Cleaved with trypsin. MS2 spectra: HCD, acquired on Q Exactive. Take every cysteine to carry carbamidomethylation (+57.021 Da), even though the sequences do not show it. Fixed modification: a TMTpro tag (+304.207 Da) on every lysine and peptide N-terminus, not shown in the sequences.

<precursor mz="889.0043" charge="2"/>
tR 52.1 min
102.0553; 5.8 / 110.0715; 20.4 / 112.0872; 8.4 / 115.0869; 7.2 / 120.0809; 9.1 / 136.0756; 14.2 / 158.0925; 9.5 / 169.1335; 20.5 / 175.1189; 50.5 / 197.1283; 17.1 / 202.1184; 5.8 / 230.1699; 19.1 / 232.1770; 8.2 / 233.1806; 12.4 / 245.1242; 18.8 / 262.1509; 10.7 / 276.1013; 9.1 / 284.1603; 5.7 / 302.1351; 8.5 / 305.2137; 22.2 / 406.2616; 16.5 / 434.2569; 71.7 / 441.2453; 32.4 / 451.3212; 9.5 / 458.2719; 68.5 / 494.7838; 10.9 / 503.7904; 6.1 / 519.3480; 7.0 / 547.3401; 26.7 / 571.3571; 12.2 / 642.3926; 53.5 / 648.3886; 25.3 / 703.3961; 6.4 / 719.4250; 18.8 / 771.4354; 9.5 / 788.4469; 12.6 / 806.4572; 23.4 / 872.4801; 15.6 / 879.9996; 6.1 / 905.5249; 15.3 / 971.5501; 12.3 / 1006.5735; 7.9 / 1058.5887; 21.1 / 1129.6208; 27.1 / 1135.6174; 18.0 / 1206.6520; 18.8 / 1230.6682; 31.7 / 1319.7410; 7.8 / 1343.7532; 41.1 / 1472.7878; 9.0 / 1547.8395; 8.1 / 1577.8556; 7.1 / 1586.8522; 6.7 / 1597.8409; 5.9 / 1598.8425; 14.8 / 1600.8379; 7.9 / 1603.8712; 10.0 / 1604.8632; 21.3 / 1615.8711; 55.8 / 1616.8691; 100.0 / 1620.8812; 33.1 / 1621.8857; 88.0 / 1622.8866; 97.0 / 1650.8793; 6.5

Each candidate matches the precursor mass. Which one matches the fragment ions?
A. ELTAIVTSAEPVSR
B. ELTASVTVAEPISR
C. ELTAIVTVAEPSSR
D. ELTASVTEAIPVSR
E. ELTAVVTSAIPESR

D
The number of matched b and y ions is 12 for A, 16 for B, 10 for C, 22 for D and 10 for E.

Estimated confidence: 0.99
Fragment matches:
434.26  b1
458.27  y4
642.39  y6
175.12  y1
1343.75  y13
441.25  y4-NH3
1230.67  y12
1129.62  y11
547.34  b2
648.39  b3
806.46  b5
305.21  intact tag
1058.59  y10
169.13  internal PV-CO
719.43  b4
245.12  y2-NH3
1206.65  b9
1135.62  b8
197.13  internal PV
406.26  a1
872.48  y8
905.52  b6
788.45  b5-H2O
971.55  y9
571.36  y5
262.15  y2
158.09  y1-NH3
771.44  y7
302.14  internal TEA
112.09  imm R-NH3
1006.57  b7
1319.74  b10
519.35  a2
880.00  prec-H2O 2+
102.06  imm E
284.16  internal PVS